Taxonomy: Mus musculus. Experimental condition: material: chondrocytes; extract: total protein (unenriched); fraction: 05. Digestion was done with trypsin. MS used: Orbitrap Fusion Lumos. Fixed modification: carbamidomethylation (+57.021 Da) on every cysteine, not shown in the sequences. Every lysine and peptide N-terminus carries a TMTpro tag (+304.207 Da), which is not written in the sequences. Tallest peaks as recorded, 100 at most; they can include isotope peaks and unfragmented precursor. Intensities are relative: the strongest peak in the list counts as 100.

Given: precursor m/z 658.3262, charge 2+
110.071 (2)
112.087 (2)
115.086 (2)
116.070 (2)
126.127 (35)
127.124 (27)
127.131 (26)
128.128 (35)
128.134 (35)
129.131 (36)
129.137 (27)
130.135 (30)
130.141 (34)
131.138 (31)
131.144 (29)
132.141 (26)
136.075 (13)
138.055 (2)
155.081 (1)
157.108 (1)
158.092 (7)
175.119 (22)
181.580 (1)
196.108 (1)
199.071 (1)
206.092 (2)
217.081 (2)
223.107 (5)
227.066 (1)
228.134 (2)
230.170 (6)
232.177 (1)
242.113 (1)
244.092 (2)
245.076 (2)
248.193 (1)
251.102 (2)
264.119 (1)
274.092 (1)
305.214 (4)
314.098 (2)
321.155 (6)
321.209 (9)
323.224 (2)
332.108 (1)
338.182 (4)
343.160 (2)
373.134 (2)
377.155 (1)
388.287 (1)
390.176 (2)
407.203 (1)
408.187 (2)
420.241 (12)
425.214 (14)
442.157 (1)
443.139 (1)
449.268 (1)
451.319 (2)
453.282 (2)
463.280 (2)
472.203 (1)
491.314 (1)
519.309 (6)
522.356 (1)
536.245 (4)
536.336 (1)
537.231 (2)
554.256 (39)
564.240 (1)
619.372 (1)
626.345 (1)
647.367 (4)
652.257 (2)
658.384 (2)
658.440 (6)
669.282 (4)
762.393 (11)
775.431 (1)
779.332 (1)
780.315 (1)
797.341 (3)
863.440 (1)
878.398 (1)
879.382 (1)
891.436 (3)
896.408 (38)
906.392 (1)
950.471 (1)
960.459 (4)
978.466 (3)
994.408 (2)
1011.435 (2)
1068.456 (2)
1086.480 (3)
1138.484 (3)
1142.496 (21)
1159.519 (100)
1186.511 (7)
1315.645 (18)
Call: DVQDESYR
Assignment confidence: confident, 99%
Modified residues: only the fixed ones | Precursor mass error: +0.2 ppm | Matched intensity: 76% | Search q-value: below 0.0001 | Protein: Pseudouridylate synthase 1 homolog (Pus1, Q9WU56) | Observed mass: 1314.638 Da | Order not fixed by the main ion series: none
Annotated peaks: 175.119: y1 | 338.182: y2 | 425.214: y3 | 554.256: y4 | 669.282: y5 | 797.341: y6 | 896.408: y7 | 420.241: b1 | 519.309: b2 | 647.367: b3 | 762.393: b4 | 891.436: b5 | 978.466: b6 | 157.108: y1-H2O | 158.092: y1-NH3 | 321.155: y2-NH3 | 407.203: y3-H2O | 408.187: y3-NH3 | 536.245: y4-H2O | 537.231: y4-NH3 | 652.257: y5-NH3 | 779.332: y6-H2O | 780.315: y6-NH3 | 878.398: y7-H2O | 879.382: y7-NH3 | 960.459: b6-H2O | 491.314: a2 | 619.372: a3 | 863.440: a5 | 950.471: a6 | 1315.645: p | 199.071: internal ES-H2O | 217.081: internal ES | 223.107: internal SY-CO | 227.066: internal DE-H2O | 228.134: internal VQ | 244.092: internal QD | 245.076: internal DE | 251.102: internal SY | 314.098: internal DES-H2O | 332.108: internal DES | 343.160: internal VQD | 373.134: internal QDE | 472.203: internal VQDE | 112.087: imm R-NH3 | 136.075: imm Y | 305.214: tag ion | 126.127: reporter | 127.124: reporter | 127.131: reporter | 128.128: reporter | 128.134: reporter | 129.131: reporter | 129.137: reporter | 130.135: reporter | 130.141: reporter | 131.138: reporter | 131.144: reporter | 132.141: reporter